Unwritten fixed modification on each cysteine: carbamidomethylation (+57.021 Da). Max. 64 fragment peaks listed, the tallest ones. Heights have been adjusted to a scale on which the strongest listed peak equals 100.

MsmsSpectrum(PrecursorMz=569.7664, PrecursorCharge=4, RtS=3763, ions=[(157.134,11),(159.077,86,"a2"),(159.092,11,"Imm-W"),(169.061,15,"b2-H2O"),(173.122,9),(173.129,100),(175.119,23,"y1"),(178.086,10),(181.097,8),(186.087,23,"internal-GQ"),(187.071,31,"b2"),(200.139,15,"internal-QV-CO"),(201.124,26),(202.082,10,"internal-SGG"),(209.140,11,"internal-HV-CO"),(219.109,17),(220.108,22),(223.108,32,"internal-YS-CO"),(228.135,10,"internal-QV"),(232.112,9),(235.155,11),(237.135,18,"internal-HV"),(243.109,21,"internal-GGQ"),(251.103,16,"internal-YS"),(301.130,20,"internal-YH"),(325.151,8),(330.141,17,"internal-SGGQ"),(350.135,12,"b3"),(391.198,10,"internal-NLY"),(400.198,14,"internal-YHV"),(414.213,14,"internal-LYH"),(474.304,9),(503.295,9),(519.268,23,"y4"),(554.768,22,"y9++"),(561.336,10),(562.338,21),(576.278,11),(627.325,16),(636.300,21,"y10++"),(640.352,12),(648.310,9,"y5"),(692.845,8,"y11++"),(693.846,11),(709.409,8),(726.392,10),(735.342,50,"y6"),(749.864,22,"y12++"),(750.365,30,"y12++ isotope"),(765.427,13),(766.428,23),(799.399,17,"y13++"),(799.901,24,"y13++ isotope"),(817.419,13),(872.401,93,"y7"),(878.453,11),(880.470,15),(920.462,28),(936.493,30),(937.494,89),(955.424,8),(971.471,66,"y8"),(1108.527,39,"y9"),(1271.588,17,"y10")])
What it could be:
1. DAYSGGQVNLYHVHSEGWTR (99%)
Modifications: none; Elemental formula: C100H142N30O32; Calculated monoisotopic mass: 2275.0406 Da; Precursor mass error: -1.8 ppm; Explained intensity: 60%; Bonds covered: 13 of 19; Residues whose order the peaks leave open: D1-A2, S4-Q7, G17-T19
Likely interfering peptide: SIGNGFSVTVR, 2+, precursor 568.81. Ions: 201.124 = b2, 474.304 = y4, 561.336 = y5, 576.278 = b6, 765.427 = y7, 936.493 = y9

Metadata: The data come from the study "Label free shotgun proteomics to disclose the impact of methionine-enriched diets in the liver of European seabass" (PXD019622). Sample species: Dicentrarchus labrax. The sample: material: liver; time: 85 days of feeding. The peptides come from proteins digested with trypsin. The mass spectrometer was Q Exactive.